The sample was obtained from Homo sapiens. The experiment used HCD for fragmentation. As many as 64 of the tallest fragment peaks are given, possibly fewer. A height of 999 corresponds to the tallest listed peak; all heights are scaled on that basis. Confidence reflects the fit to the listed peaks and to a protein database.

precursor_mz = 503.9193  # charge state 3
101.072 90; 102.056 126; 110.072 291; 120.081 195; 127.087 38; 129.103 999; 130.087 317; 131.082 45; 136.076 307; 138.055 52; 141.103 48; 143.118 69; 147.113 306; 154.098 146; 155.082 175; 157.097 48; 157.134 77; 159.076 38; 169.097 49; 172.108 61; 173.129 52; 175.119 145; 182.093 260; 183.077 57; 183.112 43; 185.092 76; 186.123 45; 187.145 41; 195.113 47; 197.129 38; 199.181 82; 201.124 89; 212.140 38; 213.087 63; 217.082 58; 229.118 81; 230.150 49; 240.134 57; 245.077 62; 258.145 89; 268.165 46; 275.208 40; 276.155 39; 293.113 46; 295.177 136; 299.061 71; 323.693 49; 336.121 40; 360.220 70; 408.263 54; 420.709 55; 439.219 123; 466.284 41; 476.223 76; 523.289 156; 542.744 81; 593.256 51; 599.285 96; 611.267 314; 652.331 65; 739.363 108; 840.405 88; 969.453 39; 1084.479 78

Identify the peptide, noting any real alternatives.
QAILDETKGDYEK 99%

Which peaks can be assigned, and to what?
101.072,a1
102.056,Imm-E
129.103,y1-H2O
130.087,y1-NH3
136.076,Imm-Y
147.113,y1
172.108,a2
182.093,b2-H2O
183.077,b2-NH3
186.123,internal KG
201.124,internal LD-CO
212.140,internal TK-H2O
217.082,internal DE-CO
229.118,internal LD
230.150,internal TK
245.077,internal DE
258.145,y2-H2O
276.155,y2
293.113,internal YE
295.177,b3-H2O
336.121,internal GDY
408.263,b4-H2O
420.709,y7²⁺
439.219,y3
476.223,y8-H2O²⁺
523.289,b5-H2O
542.744,y9²⁺
593.256,y5-H2O
599.285,y10²⁺
611.267,y5
652.331,b6-H2O
739.363,y6
840.405,y7
969.453,y8
1084.479,y9

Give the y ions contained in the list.
y1, y2, y3, y5, y6, y7, y8, y9 and y10.